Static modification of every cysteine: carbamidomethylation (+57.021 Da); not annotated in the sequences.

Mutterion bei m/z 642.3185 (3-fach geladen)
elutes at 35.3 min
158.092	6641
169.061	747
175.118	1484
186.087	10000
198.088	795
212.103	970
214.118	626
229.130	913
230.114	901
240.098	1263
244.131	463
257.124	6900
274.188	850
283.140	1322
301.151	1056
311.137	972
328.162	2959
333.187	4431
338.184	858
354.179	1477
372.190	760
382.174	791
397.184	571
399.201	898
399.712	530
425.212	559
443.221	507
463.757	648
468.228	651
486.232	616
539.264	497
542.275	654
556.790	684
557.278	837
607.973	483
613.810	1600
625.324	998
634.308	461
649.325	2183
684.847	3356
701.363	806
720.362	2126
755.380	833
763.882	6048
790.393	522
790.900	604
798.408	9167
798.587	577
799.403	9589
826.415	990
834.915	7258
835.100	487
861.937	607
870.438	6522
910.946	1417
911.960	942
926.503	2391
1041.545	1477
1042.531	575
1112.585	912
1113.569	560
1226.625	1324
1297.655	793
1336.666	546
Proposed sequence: NAAAASAAANADKPGPVN[Deamidated]GTR 98%
Elemental formula: C78H129N27O30; Error: -3.2 ppm; Bonds covered: 15 of 20
Peaks accounted for:
175.118,y1
333.187,y3
701.363,y7
798.408,y8
399.712,y8++
926.503,y9
463.757,y9++
1041.545,y10
1112.585,y11
556.790,y11++
1226.625,y12
613.810,y12++
1297.655,y13
649.325,y13++
684.847,y14++
720.362,y15++
763.882,y16++
799.403,y17++
834.915,y18++
870.438,y19++
186.087,b2
257.124,b3
328.162,b4
399.201,b5
486.232,b6
557.278,b7
755.380,y16-NH3++
790.393,y17-H2O++
790.900,y17-NH3++
826.415,y18-NH3++
861.937,y19-NH3++
169.061,b2-NH3
240.098,b3-NH3
311.137,b4-NH3
382.174,b5-NH3
468.228,b6-H2O
539.264,b7-H2O
158.092,a2
229.130,a3
212.103,int(AAS-H2O)
214.118,int(AAA)
230.114,int(AAS)
244.131,int(DK)
301.151,int(AAAS)

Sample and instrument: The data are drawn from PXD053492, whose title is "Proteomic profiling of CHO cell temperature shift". The sample analysed here came from Cricetulus griseus. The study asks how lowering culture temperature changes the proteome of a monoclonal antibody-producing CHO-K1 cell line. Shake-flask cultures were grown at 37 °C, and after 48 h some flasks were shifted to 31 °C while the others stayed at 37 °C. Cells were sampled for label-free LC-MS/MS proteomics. The sample: strain: CHO-K1 (monoclonal antibody producing); material: cells; medium: SFM-II; treatment: 37 °C (no shift). Digestion protease: trypsin. Acquired on Orbitrap Eclipse with HCD.